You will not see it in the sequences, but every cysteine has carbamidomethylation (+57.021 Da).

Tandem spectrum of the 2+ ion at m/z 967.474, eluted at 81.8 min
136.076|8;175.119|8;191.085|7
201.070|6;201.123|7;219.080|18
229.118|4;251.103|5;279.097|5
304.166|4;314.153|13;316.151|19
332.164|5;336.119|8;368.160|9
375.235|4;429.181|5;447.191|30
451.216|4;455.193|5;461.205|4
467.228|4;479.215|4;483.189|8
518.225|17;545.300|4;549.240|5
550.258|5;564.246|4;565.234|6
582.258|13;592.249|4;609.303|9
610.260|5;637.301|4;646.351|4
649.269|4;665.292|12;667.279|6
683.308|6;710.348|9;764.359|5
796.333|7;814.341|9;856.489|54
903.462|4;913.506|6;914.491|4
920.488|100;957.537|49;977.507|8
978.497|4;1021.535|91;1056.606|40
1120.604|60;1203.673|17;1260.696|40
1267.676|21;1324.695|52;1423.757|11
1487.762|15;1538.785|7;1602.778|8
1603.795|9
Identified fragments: 175.119 (y1); 375.235 (y3); 609.303 (y5); 710.348 (y6); 920.488 (y8); 1021.535 (y9); 1120.604 (y10); 1267.676 (y11); 1324.695 (y12); 1487.762 (y13); 1602.778 (y14); 219.080 (b2); 332.164 (b3); 447.191 (b4); 610.260 (b5); 667.279 (b6); 814.341 (b7); 646.351 (y6-CH4SO); 856.489 (y8-CH4SO); 903.462 (y8-NH3); 957.537 (y9-CH4SO); 1056.606 (y10-CH4SO); 1203.673 (y11-CH4SO); 1260.696 (y12-CH4SO); 1423.757 (y13-CH4SO); 1538.785 (y14-CH4SO); 201.070 (b2-H2O); 314.153 (b3-H2O); 429.181 (b4-H2O); 592.249 (b5-H2O); 649.269 (b6-H2O); 796.333 (b7-H2O); 191.085 (a2); 304.166 (a3); 582.258 (a5); 201.123 (int. SL); 229.118 (int. LD); 251.103 (int. DY-CO); 279.097 (int. DY); 316.151 (int. SLD); 336.119 (int. DYG); 368.160 (int. YGF); 467.228 (int. YGFV); 479.215 (int. SLDY); 483.189 (int. DYGF); 136.076 (imm. Y)
Match: MSLDYGFVTPLTSM(ox)SIR - high
Modified residues: oxidation on M14
Elemental formula: C85H136N20O27S2
Monoisotopic mass: 1932.9325 Da
Intensity explained: 88%
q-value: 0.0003
Source protein: Inter-alpha-trypsin inhibitor heavy chain H1 (ITIH1, P19827)
Taxon: Homo sapiens
Cleavage: one end was not made by the enzyme
Order not shown by the fragments: M1-S2, P10-L11, S13-M14, S15-I16

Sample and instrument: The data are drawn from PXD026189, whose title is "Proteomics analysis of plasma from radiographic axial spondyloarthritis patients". Source organism: Homo sapiens. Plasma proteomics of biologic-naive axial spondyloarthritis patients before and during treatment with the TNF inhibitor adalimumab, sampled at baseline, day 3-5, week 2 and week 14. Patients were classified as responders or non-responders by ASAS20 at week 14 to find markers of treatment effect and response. Digest: trypsin. Spectra from Q Exactive HF.